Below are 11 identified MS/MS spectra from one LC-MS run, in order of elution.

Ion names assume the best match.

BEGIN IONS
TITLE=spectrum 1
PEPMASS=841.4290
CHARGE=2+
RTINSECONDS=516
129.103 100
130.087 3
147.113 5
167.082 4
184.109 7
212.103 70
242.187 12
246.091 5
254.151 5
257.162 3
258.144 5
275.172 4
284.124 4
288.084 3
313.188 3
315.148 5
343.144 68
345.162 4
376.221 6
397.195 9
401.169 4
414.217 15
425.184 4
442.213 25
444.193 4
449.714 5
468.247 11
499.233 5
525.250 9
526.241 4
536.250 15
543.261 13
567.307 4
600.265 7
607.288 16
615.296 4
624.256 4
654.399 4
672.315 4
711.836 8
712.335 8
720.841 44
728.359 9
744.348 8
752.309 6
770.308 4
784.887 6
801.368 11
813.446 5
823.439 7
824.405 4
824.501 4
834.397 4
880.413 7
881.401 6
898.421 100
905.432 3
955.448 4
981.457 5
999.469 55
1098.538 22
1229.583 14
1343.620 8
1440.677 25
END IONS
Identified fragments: 129.103 -> y(1)-H2O; 130.087 -> y(1)-NH3; 147.113 -> y(1); 184.109 -> internal PN-CO; 212.103 -> internal PN; 242.187 -> b(2); 246.091 -> internal NM; 257.162 -> y(2)-H2O; 258.144 -> y(2)-NH3; 275.172 -> y(2); 343.144 -> internal PNM; 345.162 -> internal NMV; 376.221 -> y(3); 442.213 -> internal PNMV; 449.714 -> y(8)^2; 536.250 -> y(4); 543.261 -> internal PNMVT; 607.288 -> y(5); 615.296 -> y(11)^2; 624.256 -> internal PGHAC(cam)T; 672.315 -> y(12)^2; 711.836 -> y(13)-H2O^2; 712.335 -> y(13)-NH3^2; 720.841 -> y(13)^2; 744.348 -> y(6); 784.887 -> y(14)^2; 801.368 -> y(7); 880.413 -> y(8)-H2O; 881.401 -> y(8)-NH3; 898.421 -> y(8); 981.457 -> y(9)-H2O; 999.469 -> y(9); 1098.538 -> y(10); 1229.583 -> y(11); 1343.620 -> y(12); 1440.677 -> y(13)
Rank 1: LKPNMVTPGHAC(cam)TQK 99%
PTMs: carbamidomethylation on C12; Theoretical neutral mass: 1680.8440 Da; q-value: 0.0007; Protein: Fructose-bisphosphate aldolase A (ALDOA, P04075); Order taken from the database: none

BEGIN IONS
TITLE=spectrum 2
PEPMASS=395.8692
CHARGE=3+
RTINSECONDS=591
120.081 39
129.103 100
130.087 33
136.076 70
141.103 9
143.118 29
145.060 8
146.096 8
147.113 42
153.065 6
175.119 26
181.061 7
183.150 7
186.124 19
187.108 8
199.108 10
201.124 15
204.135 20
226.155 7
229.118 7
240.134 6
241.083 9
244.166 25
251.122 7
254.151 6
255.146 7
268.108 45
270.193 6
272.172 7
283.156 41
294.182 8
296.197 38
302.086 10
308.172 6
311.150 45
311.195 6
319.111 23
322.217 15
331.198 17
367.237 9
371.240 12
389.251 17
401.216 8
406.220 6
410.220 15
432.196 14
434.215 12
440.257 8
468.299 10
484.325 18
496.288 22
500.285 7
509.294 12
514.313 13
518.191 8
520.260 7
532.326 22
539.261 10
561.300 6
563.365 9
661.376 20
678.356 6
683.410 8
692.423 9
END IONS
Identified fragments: 120.081 -> immonium F; 129.103 -> y(1)-H2O; 130.087 -> y(1)-NH3; 146.096 -> a(1); 147.113 -> y(1); 186.124 -> y(2)-H2O; 187.108 -> y(2)-NH3; 204.135 -> y(2); 283.156 -> a(2); 311.150 -> b(2); 371.240 -> y(4)-H2O; 389.251 -> y(4); 410.220 -> b(3); 500.285 -> y(5)-H2O; 539.261 -> b(4)
Rank 1: (+26)-FHVEEEGKGK 85%
PTMs: an acetaldehyde adduct on the N-terminus; Theoretical neutral mass: 1184.5826 Da; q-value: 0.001; Protein: Phosphoglycerate kinase 1 (PGK1, P00558); Order taken from the database: F1-H2, G7-K8

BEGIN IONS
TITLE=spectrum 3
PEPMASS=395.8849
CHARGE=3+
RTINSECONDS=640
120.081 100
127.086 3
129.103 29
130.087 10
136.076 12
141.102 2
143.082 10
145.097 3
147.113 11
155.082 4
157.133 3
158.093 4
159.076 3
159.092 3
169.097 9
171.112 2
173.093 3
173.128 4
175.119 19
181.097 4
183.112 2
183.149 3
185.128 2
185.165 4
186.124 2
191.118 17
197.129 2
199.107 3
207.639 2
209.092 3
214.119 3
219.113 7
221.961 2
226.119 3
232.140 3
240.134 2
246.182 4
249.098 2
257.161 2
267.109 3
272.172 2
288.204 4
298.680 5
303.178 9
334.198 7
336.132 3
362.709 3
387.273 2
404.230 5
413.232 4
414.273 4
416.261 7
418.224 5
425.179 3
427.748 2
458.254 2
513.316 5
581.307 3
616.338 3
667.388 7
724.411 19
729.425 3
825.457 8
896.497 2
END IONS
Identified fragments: 120.081 -> immonium F; 127.086 -> internal AT(-h2o)-CO; 143.082 -> internal AA; 145.097 -> internal AT-CO; 155.082 -> internal AT(-h2o); 157.133 -> internal IA-CO; 158.093 -> y(1)-NH3; 159.076 -> internal TG; 173.093 -> internal AT; 175.119 -> y(1); 181.097 -> internal T(-h2o)P; 185.128 -> internal IA; 191.118 -> a(2); 214.119 -> internal AAA; 219.113 -> b(2); 232.140 -> y(2); 257.161 -> y(5)^2; 298.680 -> y(6)^2; 303.178 -> y(3); 334.198 -> y(7)^2; 362.709 -> y(8)^2; 404.230 -> y(9)-H2O^2; 413.232 -> y(9)^2; 416.261 -> y(4); 513.316 -> y(5); 667.388 -> y(7); 724.411 -> y(8); 825.457 -> y(9); 896.497 -> y(10)
Rank 1: FAAATGAT(-h2o)PIAGR 90%
PTMs: dehydration on T8; Theoretical neutral mass: 1184.6302 Da; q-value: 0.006; Order taken from the database: F1-A2

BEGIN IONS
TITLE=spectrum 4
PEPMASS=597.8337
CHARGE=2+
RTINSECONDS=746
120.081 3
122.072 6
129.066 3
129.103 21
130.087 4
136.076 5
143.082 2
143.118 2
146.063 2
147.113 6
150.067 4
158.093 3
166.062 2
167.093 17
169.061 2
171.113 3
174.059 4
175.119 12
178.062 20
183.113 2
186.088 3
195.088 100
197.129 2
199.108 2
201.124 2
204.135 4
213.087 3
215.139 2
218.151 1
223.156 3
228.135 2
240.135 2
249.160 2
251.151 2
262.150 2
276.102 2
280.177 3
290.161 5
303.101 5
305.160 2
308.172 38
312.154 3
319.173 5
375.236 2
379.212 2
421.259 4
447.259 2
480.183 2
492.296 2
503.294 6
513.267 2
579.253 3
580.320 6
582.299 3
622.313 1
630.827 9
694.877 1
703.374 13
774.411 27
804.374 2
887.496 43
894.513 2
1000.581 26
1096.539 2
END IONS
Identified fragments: 143.082 -> internal AA; 158.093 -> y(1)-NH3; 167.093 -> a(2); 175.119 -> y(1); 183.113 -> internal LS-H2O; 195.088 -> b(2); 201.124 -> internal LS; 223.156 -> internal HI-CO; 251.151 -> internal HI; 262.150 -> y(2); 280.177 -> a(3); 290.161 -> b(3)-H2O; 308.172 -> b(3); 375.236 -> y(3); 421.259 -> b(4); 492.296 -> b(5); 503.294 -> y(4); 703.374 -> y(6); 774.411 -> y(7); 887.496 -> y(8); 1000.581 -> y(9)
Rank 1: GHILAAEQLSR 99%
PTMs: none; Theoretical neutral mass: 1193.6517 Da; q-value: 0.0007; Protein: Sterol-4-alpha-carboxylate 3-dehydrogenase, decarboxylating (NSDHL, Q15738); Order taken from the database: G1-H2, A6-E7

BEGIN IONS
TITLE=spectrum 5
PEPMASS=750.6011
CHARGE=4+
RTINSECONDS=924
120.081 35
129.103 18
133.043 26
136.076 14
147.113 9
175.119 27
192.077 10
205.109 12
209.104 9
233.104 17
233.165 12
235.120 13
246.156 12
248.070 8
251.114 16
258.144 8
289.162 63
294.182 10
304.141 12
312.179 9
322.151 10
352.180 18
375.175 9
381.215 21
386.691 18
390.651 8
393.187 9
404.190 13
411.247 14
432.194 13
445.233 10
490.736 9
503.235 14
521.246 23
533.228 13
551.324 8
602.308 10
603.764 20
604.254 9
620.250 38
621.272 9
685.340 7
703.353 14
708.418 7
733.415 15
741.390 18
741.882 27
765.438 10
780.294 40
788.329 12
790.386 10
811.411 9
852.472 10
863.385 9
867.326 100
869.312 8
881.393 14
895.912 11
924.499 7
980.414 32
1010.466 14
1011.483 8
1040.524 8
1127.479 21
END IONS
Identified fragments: 120.081 -> immonium F; 133.043 -> immonium C(cam); 175.119 -> y(1); 209.104 -> internal HA; 233.104 -> b(2)-H2O; 235.120 -> internal PH; 248.070 -> internal SC(cam); 251.114 -> b(2); 289.162 -> y(2); 304.141 -> b(3)-H2O; 322.151 -> b(3); 352.180 -> b(7)-H2O^2; 375.175 -> b(4)-H2O; 390.651 -> y(6)^2; 393.187 -> b(4); 404.190 -> y(3); 432.194 -> b(8)-H2O^2; 490.736 -> b(9)^2; 503.235 -> b(5)-H2O; 521.246 -> b(5); 533.228 -> y(4); 602.308 -> b(6)-H2O; 703.353 -> b(7)-H2O; 780.294 -> y(6); 863.385 -> b(8)-H2O; 867.326 -> y(7); 881.393 -> b(8); 895.912 -> y(15)^2; 980.414 -> y(8); 1010.466 -> y(18)^2; 1127.479 -> y(9)
Rank 1: (ac)-AHAAQVTC(cam)VAASPHKDSVFLSC(cam)SEDNR 90%
PTMs: acetylation on the N-terminus, carbamidomethylation on C8 and carbamidomethylation on C22; Theoretical neutral mass: 2998.3662 Da; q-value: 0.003; Protein: Methylosome protein WDR77 (WDR77, Q9BQA1); Order taken from the database: A1-H2, V6-C8, A10-S12, P13-V18, C22-S23

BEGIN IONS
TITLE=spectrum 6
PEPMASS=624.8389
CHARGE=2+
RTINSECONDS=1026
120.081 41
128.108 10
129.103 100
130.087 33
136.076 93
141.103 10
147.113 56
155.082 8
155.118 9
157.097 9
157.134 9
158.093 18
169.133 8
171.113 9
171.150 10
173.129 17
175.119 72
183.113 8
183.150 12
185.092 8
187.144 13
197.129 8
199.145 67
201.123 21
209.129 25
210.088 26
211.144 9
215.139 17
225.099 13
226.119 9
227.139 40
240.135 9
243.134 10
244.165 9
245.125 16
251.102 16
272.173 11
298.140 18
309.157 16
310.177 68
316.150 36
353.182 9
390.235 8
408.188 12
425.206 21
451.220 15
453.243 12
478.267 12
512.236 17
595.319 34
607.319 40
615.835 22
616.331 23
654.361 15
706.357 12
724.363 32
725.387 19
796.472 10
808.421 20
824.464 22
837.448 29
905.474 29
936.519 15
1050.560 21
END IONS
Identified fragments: 136.076 -> immonium Y; 158.093 -> y(1)-NH3; 175.119 -> y(1); 245.125 -> y(2)-NH3; 408.188 -> y(3)-NH3; 595.319 -> y(5); 615.835 -> precursor-H2O^2; 616.331 -> precursor-NH3^2; 654.361 -> b(5); 706.357 -> y(6)-H2O; 724.363 -> y(6); 725.387 -> b(6); 796.472 -> a(7); 824.464 -> b(7); 837.448 -> y(7); 936.519 -> y(8); 1050.560 -> y(9)
Rank 1: (ac)-RNVIEAVYSR 85%
PTMs: acetylation on the N-terminus; Theoretical neutral mass: 1247.6622 Da; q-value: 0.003; Protein: Protein phosphatase 1B (PPM1B, O75688); Order taken from the database: Y8-S9

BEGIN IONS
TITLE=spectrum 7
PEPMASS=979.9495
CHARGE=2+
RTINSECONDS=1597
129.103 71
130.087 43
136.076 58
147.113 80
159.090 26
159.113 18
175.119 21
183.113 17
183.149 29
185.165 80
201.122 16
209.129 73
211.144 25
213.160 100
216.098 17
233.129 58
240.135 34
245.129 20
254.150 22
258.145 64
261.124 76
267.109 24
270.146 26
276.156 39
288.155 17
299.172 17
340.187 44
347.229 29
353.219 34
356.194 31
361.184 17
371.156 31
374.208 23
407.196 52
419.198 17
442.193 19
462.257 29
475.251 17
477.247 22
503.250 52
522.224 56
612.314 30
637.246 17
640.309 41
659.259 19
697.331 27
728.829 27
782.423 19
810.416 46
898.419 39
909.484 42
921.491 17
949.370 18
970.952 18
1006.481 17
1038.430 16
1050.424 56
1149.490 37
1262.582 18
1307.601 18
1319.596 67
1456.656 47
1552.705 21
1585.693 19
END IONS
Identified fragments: 129.103 -> y(1)-H2O; 130.087 -> y(1)-NH3; 136.076 -> immonium Y; 147.113 -> y(1); 159.090 -> immonium W; 183.149 -> internal PI-CO; 211.144 -> internal PI; 233.129 -> a(2); 258.145 -> y(2)-H2O; 261.124 -> b(2); 267.109 -> internal EH; 276.156 -> y(2); 340.187 -> internal PIE; 356.194 -> b(3)-H2O; 374.208 -> b(3); 407.196 -> y(3); 462.257 -> b(8)^2; 477.247 -> internal PIEH; 503.250 -> b(4); 522.224 -> y(4); 612.314 -> a(5); 637.246 -> y(5); 640.309 -> b(5); 697.331 -> b(6); 728.829 -> y(12)^2; 782.423 -> a(7); 810.416 -> b(7); 898.419 -> y(15)^2; 970.952 -> precursor-H2O^2; 1149.490 -> y(9); 1262.582 -> y(10); 1319.596 -> y(11); 1456.656 -> y(12); 1552.705 -> b(13); 1585.693 -> y(13)
Rank 1: YPIEHGIIT(-h2o)NW(ox)DDMEK 90%
PTMs: dehydration on T9 and oxidation on W11; Theoretical neutral mass: 1957.8880 Da; Order taken from the database: T9-W11

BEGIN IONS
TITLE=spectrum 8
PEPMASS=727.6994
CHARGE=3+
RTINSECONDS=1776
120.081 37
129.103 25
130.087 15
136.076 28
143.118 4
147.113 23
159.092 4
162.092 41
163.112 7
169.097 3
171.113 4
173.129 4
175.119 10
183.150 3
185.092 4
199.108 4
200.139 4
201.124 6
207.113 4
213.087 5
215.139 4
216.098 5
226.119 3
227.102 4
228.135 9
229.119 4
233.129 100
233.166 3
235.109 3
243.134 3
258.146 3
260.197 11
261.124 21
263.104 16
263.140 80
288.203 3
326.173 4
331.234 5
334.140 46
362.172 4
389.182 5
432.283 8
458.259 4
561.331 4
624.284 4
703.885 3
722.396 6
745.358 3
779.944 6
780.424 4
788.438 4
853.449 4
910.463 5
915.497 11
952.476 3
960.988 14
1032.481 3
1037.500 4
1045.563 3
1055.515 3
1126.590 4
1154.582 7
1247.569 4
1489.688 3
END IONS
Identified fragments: 120.081 -> immonium F; 129.103 -> y(1)-H2O; 130.087 -> y(1)-NH3; 136.076 -> immonium Y; 147.113 -> y(1); 200.139 -> internal LN-CO; 215.139 -> internal IE-CO; 216.098 -> internal TN; 228.135 -> internal LN; 233.129 -> a(2); 235.109 -> internal FD-CO; 243.134 -> internal IE; 260.197 -> y(2); 261.124 -> b(2); 263.104 -> internal FD; 331.234 -> y(3); 334.140 -> internal FDA; 362.172 -> b(3); 432.283 -> y(4); 722.396 -> y(13)^2; 853.449 -> y(15)^2; 910.463 -> y(16)^2; 952.476 -> y(17)-NH3^2; 960.988 -> y(17)^2
Rank 1: (+26)-AYTNFDAERDALNIETAIK 85%
PTMs: an acetaldehyde adduct on the N-terminus; Theoretical neutral mass: 2180.0750 Da; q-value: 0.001; Order taken from the database: A1-Y2, F5-D6, A7-E15

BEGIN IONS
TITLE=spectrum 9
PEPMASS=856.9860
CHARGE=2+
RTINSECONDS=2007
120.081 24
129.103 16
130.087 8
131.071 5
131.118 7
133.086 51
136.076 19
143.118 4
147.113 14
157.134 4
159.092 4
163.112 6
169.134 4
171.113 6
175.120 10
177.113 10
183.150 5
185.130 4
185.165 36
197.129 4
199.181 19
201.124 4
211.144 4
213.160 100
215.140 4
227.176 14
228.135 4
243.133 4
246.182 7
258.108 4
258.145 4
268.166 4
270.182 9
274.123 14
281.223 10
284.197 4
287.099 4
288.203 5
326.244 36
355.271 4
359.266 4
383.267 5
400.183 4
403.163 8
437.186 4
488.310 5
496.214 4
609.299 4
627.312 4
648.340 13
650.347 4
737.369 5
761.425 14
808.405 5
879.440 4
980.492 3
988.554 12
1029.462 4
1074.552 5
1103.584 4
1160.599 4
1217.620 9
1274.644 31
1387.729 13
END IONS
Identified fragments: 129.103 -> y(1)-H2O; 130.087 -> y(1)-NH3; 143.118 -> internal LG-CO; 147.113 -> y(1); 171.113 -> internal LG; 185.165 -> a(2); 199.181 -> internal LI-CO; 213.160 -> b(2); 215.140 -> internal EI-CO; 227.176 -> internal LI; 228.135 -> internal LGG; 243.133 -> internal EI; 246.182 -> y(2); 274.123 -> internal LC(cam); 284.197 -> internal ILG; 287.099 -> internal GGGD; 326.244 -> b(3); 359.266 -> y(3); 403.163 -> internal LC(cam)E; 488.310 -> y(4); 648.340 -> y(5); 761.425 -> y(6); 988.554 -> y(9); 1103.584 -> y(10); 1160.599 -> y(11); 1217.620 -> y(12); 1274.644 -> y(13); 1387.729 -> y(14)
Rank 1: VLILGGGDGGILC(cam)EIVK 99%
PTMs: carbamidomethylation on C13; Theoretical neutral mass: 1711.9542 Da; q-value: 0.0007; Protein: Spermine synthase (SMS, P52788); Order taken from the database: V1-L2, G9-I11

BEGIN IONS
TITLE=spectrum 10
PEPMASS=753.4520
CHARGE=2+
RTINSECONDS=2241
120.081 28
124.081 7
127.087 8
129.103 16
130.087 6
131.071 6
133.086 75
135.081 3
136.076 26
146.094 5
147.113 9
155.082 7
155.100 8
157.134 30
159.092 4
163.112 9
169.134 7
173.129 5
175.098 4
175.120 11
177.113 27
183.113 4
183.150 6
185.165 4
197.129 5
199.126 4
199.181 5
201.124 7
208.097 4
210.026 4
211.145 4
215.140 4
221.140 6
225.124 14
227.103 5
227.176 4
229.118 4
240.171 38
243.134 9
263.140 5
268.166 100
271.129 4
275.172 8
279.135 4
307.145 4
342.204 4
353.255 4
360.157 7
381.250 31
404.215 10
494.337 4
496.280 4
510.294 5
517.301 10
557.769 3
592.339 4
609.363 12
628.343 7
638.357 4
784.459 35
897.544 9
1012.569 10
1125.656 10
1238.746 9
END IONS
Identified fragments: 127.087 -> internal PG-CO; 129.103 -> y(1)-H2O; 130.087 -> y(1)-NH3; 147.113 -> y(1); 155.082 -> internal PG; 183.150 -> internal LP-CO; 199.181 -> internal LL-CO; 201.124 -> y(2)-NH3; 211.145 -> internal LP; 215.140 -> internal IE-CO; 225.124 -> internal IE-H2O; 227.176 -> internal LL; 229.118 -> internal LD; 240.171 -> a(2); 243.134 -> internal IE; 268.166 -> b(2); 275.172 -> y(3); 342.204 -> internal LLD; 353.255 -> a(3); 381.250 -> b(3); 404.215 -> y(4); 494.337 -> b(4); 510.294 -> internal PGIIE; 517.301 -> y(5); 592.339 -> b(5)-NH3; 609.363 -> b(5); 784.459 -> y(8); 897.544 -> y(9); 1012.569 -> y(10); 1125.656 -> y(11); 1238.746 -> y(12)
Rank 1: (+26)-IQLLDLPGIIEGAK 90%
PTMs: an acetaldehyde adduct on the N-terminus; Theoretical neutral mass: 1504.8865 Da; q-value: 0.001; Protein: Developmentally-regulated GTP-binding protein 1 (DRG1, Q9Y295); Order taken from the database: I1-Q2, P7-I9, G12-A13

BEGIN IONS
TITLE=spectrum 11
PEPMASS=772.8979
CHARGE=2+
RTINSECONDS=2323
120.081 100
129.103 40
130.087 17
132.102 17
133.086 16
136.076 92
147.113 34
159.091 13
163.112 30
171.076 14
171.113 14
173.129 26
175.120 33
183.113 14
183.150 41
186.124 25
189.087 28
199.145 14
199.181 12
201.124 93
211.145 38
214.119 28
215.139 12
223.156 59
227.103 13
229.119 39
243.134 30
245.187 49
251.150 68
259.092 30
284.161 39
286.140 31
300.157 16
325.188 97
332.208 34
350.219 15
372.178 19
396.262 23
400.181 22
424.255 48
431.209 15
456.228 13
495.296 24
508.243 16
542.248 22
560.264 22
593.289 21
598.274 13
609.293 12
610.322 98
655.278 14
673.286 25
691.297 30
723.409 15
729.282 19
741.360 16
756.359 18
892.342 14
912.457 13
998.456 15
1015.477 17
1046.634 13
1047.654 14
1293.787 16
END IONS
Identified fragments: 132.102 -> y(1); 171.076 -> b(2)-H2O; 189.087 -> b(2); 245.187 -> y(2); 284.161 -> b(3)-H2O; 542.248 -> b(5)-H2O; 673.286 -> b(6)-H2O; 691.297 -> b(6); 998.456 -> b(9)-NH3; 1015.477 -> b(9)
Rank 1: TSIEEMPLNVADLI 99%
PTMs: none; Theoretical neutral mass: 1543.7804 Da; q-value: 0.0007; Protein: Eukaryotic initiation factor 4A-I (EIF4A1, P60842); Order taken from the database: T1-S2, I3-M6, P7-N9, V10-D12

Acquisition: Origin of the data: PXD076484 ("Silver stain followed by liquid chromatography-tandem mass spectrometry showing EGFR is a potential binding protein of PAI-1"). Origin (species): Homo sapiens. Experimental condition: strain: Panc-1; material: pancreatic ductal adenocarcinoma cells; treatment: pull-down with bait Flag-PAI-1; extract: anti-Flag immunoprecipitate. Protease for the digest: trypsin. Tandem mass spectra were obtained on Q Exactive Plus by means of HCD fragmentation.